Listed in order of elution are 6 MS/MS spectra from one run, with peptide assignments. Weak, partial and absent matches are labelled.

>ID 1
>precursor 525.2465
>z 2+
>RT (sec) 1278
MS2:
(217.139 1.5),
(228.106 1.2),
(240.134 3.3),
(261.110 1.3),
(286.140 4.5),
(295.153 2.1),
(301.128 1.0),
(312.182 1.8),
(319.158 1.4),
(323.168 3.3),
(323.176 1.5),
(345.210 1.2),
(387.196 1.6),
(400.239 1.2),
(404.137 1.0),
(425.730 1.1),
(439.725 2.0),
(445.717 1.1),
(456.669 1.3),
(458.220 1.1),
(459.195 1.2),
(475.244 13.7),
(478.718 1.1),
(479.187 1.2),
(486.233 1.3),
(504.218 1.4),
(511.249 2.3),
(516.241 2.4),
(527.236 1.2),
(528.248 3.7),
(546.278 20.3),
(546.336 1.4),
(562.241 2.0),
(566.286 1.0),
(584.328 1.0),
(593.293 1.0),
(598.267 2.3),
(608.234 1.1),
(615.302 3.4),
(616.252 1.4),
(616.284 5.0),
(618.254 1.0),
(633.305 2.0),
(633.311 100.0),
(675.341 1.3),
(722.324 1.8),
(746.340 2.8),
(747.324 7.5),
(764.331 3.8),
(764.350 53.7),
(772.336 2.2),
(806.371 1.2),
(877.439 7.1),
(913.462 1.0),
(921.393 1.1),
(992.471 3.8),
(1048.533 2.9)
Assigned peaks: 286.140: b3; 295.153: y2-NH3; 312.182: y2; 458.220: y3-NH3; 475.244: y3; 504.218: b5; 516.241: parent-H2O++; 546.278: y4; 615.302: y5-H2O; 616.284: y5-NH3; 633.311: y5; 746.340: y6-H2O; 747.324: y6-NH3; 764.350: y6; 877.439: y7; 992.471: y8
Best candidate: GDLMSAYHR
P(correct): 99%

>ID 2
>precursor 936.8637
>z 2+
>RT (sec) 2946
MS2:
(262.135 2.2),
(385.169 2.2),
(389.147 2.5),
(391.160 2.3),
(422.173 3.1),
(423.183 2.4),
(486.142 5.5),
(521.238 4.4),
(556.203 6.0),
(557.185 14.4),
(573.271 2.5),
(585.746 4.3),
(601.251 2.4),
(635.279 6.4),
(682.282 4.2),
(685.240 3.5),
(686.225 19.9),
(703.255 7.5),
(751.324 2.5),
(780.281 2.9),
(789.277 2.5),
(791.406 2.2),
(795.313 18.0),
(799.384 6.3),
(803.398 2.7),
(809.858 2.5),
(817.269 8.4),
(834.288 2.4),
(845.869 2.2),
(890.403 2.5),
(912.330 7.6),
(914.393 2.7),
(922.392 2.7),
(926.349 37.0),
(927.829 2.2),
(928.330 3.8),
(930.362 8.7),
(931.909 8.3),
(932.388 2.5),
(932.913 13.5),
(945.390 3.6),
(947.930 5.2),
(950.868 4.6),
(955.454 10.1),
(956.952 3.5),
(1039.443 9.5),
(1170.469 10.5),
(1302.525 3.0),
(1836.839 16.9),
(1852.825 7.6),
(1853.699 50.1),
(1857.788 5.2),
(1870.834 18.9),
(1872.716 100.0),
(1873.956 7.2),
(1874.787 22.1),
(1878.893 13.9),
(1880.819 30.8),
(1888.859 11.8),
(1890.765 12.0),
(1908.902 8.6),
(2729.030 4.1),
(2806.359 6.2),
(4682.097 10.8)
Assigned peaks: 262.135: y2; 422.173: y3; 486.142: b5-NH3; 521.238: y4; 556.203: b6-H2O; 557.185: b6-NH3; 585.746: y9++; 635.279: y5; 685.240: b7-H2O; 686.225: b7-NH3; 703.255: b7; 795.313: y6; 817.269: b8-NH3; 834.288: b8; 926.349: y7; 930.362: b9-NH3; 1039.443: y8; 1170.469: y9; 1872.716: parent
Best candidate: QSGDDAEMIMC(cam)NVC(cam)DK
P(correct): 99%

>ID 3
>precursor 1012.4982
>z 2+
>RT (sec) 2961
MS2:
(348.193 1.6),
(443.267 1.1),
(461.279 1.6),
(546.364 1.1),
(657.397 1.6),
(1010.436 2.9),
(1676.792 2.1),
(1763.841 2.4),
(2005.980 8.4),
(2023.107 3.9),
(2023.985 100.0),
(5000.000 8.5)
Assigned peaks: 348.193: b3; 443.267: b4-H2O; 461.279: b4; 657.397: b6-H2O; 1010.436: y9; 1763.841: y16; 2023.985: parent
Best candidate: FLSLLTTHTSDNNNYGAR
P(correct): 60%
Not ruled out: anything else, 40%

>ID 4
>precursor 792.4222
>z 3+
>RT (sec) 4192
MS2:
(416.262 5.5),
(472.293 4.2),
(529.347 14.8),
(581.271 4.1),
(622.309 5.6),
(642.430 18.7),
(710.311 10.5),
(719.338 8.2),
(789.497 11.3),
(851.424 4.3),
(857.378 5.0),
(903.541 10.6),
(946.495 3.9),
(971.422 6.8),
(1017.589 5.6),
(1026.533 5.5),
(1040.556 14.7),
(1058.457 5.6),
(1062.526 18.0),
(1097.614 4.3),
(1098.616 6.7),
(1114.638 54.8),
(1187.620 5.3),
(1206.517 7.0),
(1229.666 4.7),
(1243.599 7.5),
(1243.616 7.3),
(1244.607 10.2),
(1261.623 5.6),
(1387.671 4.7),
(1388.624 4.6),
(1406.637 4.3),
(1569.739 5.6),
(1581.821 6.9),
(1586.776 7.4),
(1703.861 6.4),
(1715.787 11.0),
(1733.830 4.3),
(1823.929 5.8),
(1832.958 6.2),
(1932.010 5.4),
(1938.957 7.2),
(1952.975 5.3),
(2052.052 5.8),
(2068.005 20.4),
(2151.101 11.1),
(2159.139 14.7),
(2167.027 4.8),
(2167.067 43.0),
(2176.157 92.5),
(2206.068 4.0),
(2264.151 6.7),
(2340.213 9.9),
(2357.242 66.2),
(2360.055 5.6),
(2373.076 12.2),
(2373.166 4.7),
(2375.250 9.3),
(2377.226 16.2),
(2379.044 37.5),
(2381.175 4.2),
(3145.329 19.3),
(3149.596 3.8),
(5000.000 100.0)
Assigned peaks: 416.262: y3; 472.293: int(PFVK); 529.347: y4; 642.430: y5; 789.497: y6; 1569.739: b14-NH3; 1733.830: b15; 1832.958: y15; 2159.139: y18-NH3; 2176.157: y18; 2375.250: parent
Best candidate: QAPFVKPNNYDPNTFIILQR
P(correct): 90%

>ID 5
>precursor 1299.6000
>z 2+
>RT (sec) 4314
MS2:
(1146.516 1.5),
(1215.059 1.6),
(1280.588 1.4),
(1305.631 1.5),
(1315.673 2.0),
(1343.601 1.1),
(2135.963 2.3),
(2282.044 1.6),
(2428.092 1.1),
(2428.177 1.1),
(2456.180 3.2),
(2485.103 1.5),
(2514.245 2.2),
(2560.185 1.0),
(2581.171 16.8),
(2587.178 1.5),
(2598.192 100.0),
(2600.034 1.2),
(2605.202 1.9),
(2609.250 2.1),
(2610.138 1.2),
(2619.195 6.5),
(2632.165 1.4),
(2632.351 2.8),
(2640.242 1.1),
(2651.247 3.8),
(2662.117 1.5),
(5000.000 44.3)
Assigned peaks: 1146.516: y9; 2598.192: parent
Best candidate: QWIDEHDSGATVIPFSANYEYR
P(correct): 60%
Not ruled out: anything else, 40%

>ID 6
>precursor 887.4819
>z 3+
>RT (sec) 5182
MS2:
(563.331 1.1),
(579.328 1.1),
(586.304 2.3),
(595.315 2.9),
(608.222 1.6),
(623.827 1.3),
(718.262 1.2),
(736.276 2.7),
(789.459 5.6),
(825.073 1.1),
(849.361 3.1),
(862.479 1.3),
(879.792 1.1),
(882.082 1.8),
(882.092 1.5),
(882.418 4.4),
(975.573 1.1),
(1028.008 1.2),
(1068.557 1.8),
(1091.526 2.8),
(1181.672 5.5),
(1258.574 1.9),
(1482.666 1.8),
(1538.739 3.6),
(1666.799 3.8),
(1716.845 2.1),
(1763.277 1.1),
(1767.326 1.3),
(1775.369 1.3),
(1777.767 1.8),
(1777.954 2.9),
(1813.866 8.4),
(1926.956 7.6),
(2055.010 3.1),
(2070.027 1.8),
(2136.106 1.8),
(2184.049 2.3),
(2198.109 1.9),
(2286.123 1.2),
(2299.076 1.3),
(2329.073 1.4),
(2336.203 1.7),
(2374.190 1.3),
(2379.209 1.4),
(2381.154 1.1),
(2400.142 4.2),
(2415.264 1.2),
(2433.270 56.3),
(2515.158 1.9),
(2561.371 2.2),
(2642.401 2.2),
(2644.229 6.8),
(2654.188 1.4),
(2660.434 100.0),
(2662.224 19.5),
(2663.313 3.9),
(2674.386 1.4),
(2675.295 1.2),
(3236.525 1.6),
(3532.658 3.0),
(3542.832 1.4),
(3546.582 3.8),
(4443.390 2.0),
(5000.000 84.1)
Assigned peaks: 563.331: y5; 862.479: y8; 975.573: y9; 1068.557: y19++; 1181.672: b11-H2O; 2136.106: y19; 2336.203: y21; 2415.264: b22; 2433.270: y22; 2561.371: y23; 2660.434: parent
Best candidate: VKPSLDEAFVIQDDKLALDFIGAR
P(correct): 90%

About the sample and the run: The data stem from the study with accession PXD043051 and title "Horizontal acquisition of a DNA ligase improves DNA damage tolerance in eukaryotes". Sample organism: Adineta vaga. Sample details: material: whole animal soluble protein extract. Digestion protease: trypsin. The measurements were made on timsTOF Pro.